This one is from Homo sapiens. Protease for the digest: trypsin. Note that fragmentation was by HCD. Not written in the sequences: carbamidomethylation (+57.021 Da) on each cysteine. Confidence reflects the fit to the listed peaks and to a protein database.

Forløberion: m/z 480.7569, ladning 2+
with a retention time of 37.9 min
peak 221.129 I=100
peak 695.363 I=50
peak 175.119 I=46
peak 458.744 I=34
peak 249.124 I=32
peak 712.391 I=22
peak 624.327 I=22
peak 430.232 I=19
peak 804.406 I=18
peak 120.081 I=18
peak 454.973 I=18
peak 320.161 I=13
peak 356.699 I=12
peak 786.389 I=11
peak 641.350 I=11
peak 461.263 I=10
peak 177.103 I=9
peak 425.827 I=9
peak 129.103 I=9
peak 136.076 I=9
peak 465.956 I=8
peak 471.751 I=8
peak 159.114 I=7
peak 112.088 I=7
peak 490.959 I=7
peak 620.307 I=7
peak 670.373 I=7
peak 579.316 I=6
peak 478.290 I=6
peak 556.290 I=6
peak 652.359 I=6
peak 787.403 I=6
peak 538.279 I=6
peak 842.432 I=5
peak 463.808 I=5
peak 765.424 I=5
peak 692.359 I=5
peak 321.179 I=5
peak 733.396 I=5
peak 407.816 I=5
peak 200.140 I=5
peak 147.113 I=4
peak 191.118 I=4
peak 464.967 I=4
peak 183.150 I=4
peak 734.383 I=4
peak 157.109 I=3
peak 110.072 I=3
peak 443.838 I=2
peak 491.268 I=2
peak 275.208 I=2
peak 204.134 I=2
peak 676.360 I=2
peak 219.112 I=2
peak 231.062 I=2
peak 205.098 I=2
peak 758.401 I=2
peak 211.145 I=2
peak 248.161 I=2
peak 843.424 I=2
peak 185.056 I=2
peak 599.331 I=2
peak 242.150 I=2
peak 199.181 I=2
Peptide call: TFAYFRR
Confidence: 95%
Next best: -
Modifications: none; Molecular formula: C46H65N13O10; Monoisotopic mass: 959.4977 Da; Matched intensity: 64%; Backbone bonds with an ion: 5 of 6; Protein's organism: Homo sapiens; Residues the ladder does not order: F5-R6
Peak identities: {"a2": 221.129, "y5-NH3": 695.363, "y1": 175.119, "b2": 249.124, "y5": 712.391, "y4-NH3": 624.327, "y6^2+": 430.232, "imm. F": 120.081, "b3": 320.161, "y5^2+": 356.699, "b6": 786.389, "y4": 641.350, "y3-NH3": 461.263, "imm. Y": 136.076, "precursor-H2O^2+": 471.751, "imm. R-NH3": 112.088, "y3": 478.290, "AYFR internal": 538.279, "y6-NH3": 842.432, "y4^2+": 321.179, "FA-CO internal": 191.118, "y1-H2O": 157.109, "FA internal": 219.112, "a6": 758.401}